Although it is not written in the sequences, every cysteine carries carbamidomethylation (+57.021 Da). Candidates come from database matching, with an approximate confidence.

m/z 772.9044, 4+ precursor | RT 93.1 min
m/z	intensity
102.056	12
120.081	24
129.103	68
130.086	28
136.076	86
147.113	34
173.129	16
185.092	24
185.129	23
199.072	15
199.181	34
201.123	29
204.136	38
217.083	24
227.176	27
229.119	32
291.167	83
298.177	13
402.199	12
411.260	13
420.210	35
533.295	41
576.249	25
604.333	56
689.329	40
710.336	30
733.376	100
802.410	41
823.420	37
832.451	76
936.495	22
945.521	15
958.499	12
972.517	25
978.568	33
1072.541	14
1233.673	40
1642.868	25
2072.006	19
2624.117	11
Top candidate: M[Oxidation]KDNAILINTGRGELVDTDALVEALESGK, very likely, 90%
Formula: C130H222N36O48S; Intensity explained: 70%; Cleavages seen: 13 of 28; Order not shown by the fragments: M1-A5, I8-L15, V16-A20
Ion assignments:
ion	m/z
y1	147.11
y2	204.14
y3	291.17
y4	420.21
y5	533.30
y6	604.33
y7	733.38
y8	832.45
y9	945.52
b5	576.25
b6	689.33
b7	802.41
b15	1642.87
b20²⁺	1072.54
y1-H2O	129.10
y1-NH3	130.09
y4-H2O	402.20
int(AI)	185.13
int(DT-H2O)	199.07
int(IL-CO)	199.18
int(VE-CO)	201.12
int(DT)	217.08
int(IL)	227.18
int(VE)	229.12
Imm-E	102.06

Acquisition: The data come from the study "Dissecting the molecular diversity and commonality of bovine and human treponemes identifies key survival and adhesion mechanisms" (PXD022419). Experimental condition: organism: Treponema sp. T19; material: cell pellet. Proteins were proteolysed with trypsin. The instrument was Q Exactive.